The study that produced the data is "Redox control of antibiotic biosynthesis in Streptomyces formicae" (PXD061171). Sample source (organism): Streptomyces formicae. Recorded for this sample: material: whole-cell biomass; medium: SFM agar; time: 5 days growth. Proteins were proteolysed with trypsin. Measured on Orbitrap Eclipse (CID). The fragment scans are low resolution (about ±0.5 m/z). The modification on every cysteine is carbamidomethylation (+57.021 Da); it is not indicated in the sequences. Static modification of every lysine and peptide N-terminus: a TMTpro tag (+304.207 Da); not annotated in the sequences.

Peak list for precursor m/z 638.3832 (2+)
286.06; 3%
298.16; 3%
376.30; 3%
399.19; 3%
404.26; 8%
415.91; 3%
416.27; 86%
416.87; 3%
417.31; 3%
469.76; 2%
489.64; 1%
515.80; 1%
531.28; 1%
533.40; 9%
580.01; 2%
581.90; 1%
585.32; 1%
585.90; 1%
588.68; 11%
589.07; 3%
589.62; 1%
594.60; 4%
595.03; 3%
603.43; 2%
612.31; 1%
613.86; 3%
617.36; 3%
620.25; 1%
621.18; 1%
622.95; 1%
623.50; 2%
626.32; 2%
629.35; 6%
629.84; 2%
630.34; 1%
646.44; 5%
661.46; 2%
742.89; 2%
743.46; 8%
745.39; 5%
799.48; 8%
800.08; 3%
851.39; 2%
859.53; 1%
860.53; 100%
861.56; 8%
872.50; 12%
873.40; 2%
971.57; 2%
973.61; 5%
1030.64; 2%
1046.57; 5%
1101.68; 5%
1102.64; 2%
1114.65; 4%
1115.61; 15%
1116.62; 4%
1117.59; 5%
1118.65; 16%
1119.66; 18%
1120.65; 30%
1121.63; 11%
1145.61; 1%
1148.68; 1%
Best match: VEIVDLGAR
Estimated probability: 0.99
Precursor error: -0.0 ppm; Bonds covered: 8 of 8; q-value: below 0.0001; Organism: Streptomyces formicae; Observed mass: 1274.752 Da
Peaks accounted for: 376.30 [a1], 399.19 [y4-NH3], 404.26 [b1], 416.27 [y4], 533.40 [b2], 646.44 [b3], 743.46 [y7], 745.39 [b4], 860.53 [b5], 861.56 [b5 13C], 872.50 [y8], 873.40 [y8 13C], 973.61 [b6], 1030.64 [b7], 1101.68 [b8], 1102.64 [b8 13C]